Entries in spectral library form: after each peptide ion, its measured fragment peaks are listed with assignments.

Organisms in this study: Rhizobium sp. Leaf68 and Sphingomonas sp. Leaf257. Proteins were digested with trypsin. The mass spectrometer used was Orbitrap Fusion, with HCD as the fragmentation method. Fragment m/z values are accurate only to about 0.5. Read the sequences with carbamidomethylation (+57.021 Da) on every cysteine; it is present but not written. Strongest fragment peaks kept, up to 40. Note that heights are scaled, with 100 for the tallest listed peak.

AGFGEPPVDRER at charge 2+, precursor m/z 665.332
120.1 (Intensität 10) [imm F]; 136.0 (Intensität 6); 175.1 (Intensität 12) [y1]; 258.1 (Intensität 3) [b3-H2O]; 299.1 (Intensität 4);
338.1 (Intensität 3); 386.3 (Intensität 4) [y6 2+]; 409.2 (Intensität 11); 416.2 (Intensität 3); 426.0 (Intensität 20) [y7-H2O 2+];
426.6 (Intensität 7); 434.1 (Intensität 4) [a5]; 434.9 (Intensität 100) [y7 2+]; 443.3 (Intensität 2) [y3-NH3]; 460.3 (Intensität 17) [y3];
462.1 (Intensität 3) [b5]; 527.7 (Intensität 4) [y9 2+]; 578.3 (Intensität 5); 601.4 (Intensität 4) [y10 2+]; 620.1 (Intensität 3);
622.3 (Intensität 5); 629.8 (Intensität 4) [y11 2+]; 647.5 (Intensität 5); 648.3 (Intensität 3); 656.5 (Intensität 11);
668.3 (Intensität 4); 712.3 (Intensität 4); 726.7 (Intensität 4); 729.4 (Intensität 8); 739.3 (Intensität 5);
754.4 (Intensität 3) [y6-NH3]; 755.4 (Intensität 3); 808.5 (Intensität 4); 834.6 (Intensität 3); 835.5 (Intensität 2);
850.5 (Intensität 6) [y7-H2O]; 851.4 (Intensität 17) [y7-NH3]; 852.4 (Intensität 4); 868.5 (Intensität 9) [y7]; 870.5 (Intensität 3) [b9]
How sure: firm

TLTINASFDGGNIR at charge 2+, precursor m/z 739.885
129.1 (Intensität 16); 130.1 (Intensität 11); 147.1 (Intensität 18); 175.1 (Intensität 18) [y1]; 185.1 (Intensität 15);
187.1 (Intensität 100) [a2]; 215.1 (Intensität 61) [b2]; 230.0 (Intensität 18); 244.1 (Intensität 14); 288.2 (Intensität 10) [y2 or a3];
298.2 (Intensität 64) [b3-H2O]; 299.1 (Intensität 11); 316.2 (Intensität 42) [b3]; 329.2 (Intensität 11); 383.2 (Intensität 11);
411.1 (Intensität 19); 412.2 (Intensität 13); 442.4 (Intensität 9); 483.4 (Intensität 11); 508.2 (Intensität 10);
516.3 (Intensität 48) [y5]; 517.2 (Intensität 21) [y5 M+1]; 565.3 (Intensität 11); 578.2 (Intensität 15); 579.4 (Intensität 11);
596.4 (Intensität 11) [b6-H2O]; 616.5 (Intensität 9); 618.7 (Intensität 9); 631.4 (Intensität 27) [y6]; 632.4 (Intensität 12) [y6 M+1];
708.8 (Intensität 12); 730.1 (Intensität 13); 730.9 (Intensität 23) [precursor-H2O 2+]; 778.4 (Intensität 44) [y7]; 865.5 (Intensität 81) [y8];
866.5 (Intensität 14) [y8 M+1]; 936.4 (Intensität 42) [y9]; 937.4 (Intensität 13) [y9 M+1]; 1050.5 (Intensität 66) [y10]; 1051.5 (Intensität 21) [y10 M+1]
How sure: firm